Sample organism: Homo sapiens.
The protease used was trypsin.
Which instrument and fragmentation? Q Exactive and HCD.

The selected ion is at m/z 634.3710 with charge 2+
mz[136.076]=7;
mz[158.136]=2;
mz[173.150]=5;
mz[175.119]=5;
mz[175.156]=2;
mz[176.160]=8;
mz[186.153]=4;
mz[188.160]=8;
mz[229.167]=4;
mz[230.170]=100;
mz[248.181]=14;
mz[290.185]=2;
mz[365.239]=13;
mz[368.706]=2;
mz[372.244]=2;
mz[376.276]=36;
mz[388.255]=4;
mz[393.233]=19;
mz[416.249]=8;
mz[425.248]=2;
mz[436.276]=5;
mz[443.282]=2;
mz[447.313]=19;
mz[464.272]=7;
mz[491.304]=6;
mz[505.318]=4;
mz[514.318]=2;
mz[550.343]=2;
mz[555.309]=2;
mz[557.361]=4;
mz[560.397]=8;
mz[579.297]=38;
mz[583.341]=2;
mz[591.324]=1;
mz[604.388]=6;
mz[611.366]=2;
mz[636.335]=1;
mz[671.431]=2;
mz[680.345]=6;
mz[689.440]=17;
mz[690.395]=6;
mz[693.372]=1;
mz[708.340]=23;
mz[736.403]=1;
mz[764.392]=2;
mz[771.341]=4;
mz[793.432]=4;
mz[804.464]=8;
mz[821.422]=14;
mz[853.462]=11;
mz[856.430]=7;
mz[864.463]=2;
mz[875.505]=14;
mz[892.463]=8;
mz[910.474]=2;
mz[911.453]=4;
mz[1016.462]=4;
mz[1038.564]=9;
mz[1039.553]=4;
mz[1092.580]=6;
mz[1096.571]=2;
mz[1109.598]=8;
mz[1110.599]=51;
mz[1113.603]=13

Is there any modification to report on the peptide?
Yes, list a TMT 6/10/11-plex tag on the N-terminus and a TMT 6/10/11-plex tag on K7.

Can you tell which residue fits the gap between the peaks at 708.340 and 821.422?
The two peaks differ by 113.082; this matches leucine or isoleucine (L/I), residue mass 113.084.

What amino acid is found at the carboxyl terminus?
That is lysine (K).

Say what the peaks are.
136.076 = immonium Y, 230.170 = cleaved tag, 365.239 = a(1), 376.276 = y(1), 393.233 = b(1), 436.276 = a(2), 447.313 = y(2), 464.272 = b(2), 560.397 = y(3), 579.297 = b(3), 671.431 = y(4)-H2O, 680.345 = a(4), 689.440 = y(4), 708.340 = b(4), 793.432 = a(5), 804.464 = y(5), 821.422 = b(5), 864.463 = a(6), 875.505 = y(6), 892.463 = b(6)

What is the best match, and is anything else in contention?
- [TMT6plex]-YADELAK[TMT6plex]	0.99

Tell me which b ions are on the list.
b1, b2, b3, b4, b5 and b6.